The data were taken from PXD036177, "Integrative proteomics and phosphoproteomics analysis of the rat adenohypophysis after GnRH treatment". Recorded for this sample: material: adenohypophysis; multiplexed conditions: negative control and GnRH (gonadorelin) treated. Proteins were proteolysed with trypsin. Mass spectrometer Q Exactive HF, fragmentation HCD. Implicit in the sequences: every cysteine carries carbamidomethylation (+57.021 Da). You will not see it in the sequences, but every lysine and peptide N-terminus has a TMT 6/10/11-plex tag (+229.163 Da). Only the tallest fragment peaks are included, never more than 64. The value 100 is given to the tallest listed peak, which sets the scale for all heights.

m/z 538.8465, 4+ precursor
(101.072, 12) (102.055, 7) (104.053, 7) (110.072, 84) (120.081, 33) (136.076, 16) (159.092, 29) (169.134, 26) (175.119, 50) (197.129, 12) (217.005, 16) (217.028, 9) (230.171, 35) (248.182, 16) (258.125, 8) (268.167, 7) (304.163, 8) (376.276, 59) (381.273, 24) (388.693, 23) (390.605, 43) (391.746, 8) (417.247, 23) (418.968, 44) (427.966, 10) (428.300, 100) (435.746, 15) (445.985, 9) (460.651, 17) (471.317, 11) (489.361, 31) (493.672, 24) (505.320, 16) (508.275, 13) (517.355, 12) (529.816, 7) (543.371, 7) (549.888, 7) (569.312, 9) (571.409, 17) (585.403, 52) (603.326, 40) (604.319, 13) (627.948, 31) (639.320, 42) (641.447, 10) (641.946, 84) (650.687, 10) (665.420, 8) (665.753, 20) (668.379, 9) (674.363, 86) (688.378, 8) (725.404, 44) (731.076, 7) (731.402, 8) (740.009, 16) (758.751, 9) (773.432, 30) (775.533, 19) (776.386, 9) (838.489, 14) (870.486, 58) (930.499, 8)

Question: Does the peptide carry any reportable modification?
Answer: No, none.

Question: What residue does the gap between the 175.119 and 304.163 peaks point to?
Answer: The gap is 129.044, which matches glutamate (E), residue mass 129.043.

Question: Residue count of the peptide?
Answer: Peptide length = 13 residues.

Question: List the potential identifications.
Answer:
1. KKPGALPVAWLER | confident

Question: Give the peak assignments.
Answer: y1 (175.12) | y2 (304.16) | y3 (417.25) | y4 (603.33) | y5 (674.36) | y6 (773.43) | y7 (870.49) | y7^2 (435.75) | b4^2 (549.89) | b5^2 (585.40) | b5^3 (390.61) | b6^2 (641.95) | b6^3 (428.30) | b7^3 (460.65) | b8^2 (740.01) | b8^3 (493.67) | b9^3 (517.36) | internal-PV-CO (169.13) | internal-PV (197.13) | internal-AW (258.13) | internal-PVA (268.17) | imm E (102.06) | imm W (159.09) | whole tag (230.17)

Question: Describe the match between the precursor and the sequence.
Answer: The mass error is +3.2 ppm, as the calculated m/z is 538.8448.

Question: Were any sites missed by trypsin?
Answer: Missed cleavages: 1; C-terminal to K1.

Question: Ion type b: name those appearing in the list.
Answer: b4, b5, b6, b7, b8 and b9.